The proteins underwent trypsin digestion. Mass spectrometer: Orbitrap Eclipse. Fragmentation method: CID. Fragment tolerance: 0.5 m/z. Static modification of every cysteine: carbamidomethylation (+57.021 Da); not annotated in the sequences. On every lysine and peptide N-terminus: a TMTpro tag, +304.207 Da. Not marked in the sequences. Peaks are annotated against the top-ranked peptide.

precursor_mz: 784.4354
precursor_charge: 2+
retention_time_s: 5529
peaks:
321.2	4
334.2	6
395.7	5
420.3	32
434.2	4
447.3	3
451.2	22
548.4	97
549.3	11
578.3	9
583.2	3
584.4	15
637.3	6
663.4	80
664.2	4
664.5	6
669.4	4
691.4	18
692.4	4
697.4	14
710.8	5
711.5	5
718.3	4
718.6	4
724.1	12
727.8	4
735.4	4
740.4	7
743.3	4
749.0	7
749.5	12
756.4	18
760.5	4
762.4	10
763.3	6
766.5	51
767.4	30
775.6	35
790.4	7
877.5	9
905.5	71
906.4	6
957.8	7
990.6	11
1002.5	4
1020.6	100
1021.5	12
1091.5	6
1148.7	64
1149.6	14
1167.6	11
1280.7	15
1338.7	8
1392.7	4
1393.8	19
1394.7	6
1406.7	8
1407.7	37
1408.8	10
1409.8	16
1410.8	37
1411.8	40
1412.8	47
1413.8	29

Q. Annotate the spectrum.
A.
548.4 → y4
663.4 → y5
877.5 → y7
990.6 → y8
1091.5 → y9
1148.7 → y10
420.3 → b1
578.3 → b3
691.4 → b4
790.4 → b5
905.5 → b6
1020.6 → b7
1167.6 → b8
1280.7 → b9
1393.8 → b10
760.5 → y6-H2O
1002.5 → b7-H2O
775.6 → precursor-H2O^2+
549.3 → y4 13C
692.4 → b4 13C
906.4 → b6 13C
1021.5 → b7 13C
1394.7 → b10 13C

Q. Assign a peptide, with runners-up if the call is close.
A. DGTLVDDFLIR (very strong)

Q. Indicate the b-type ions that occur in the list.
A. b1, b3, b4, b5, b6, b7, b8, b9 and b10.